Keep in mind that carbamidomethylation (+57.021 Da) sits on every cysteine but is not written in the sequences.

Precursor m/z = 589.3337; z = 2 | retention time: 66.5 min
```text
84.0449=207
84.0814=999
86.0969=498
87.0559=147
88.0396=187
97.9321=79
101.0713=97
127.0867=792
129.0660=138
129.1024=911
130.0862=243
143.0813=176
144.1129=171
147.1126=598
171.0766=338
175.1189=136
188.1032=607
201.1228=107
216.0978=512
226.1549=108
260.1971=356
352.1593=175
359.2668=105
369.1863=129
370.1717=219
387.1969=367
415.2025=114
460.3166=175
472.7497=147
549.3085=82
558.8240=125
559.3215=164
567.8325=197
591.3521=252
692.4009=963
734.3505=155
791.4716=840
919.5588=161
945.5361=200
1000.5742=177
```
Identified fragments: 84.0814 Imm-K-NH3, 692.4009 y6, 129.1024 y1-H2O, 791.4716 y7, 188.1032 a2, 147.1126 y1, 216.0978 b2, 86.0969 Imm-L/I, 387.1969 b3, 260.1971 y2, 591.3521 y5, 130.0862 y1-NH3, 370.1717 b3-NH3, 945.5361 y8-NH3, 460.3166 y4, 87.0559 a1, 369.1863 b3-H2O, 201.1228 int VT, 359.2668 y3
Best match: NTK(carb)VTMTVLK
Match confidence: favoured
Lower-ranked matches: (carb)-NTKVTMTVLK, outside chance
Localization is not certain.
Species: Nematostella vectensis
Observed mass: 1176.653 Da

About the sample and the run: Sample species: Nematostella vectensis. Digested with trypsin. MS instrument: Q Exactive | fragmentation: HCD.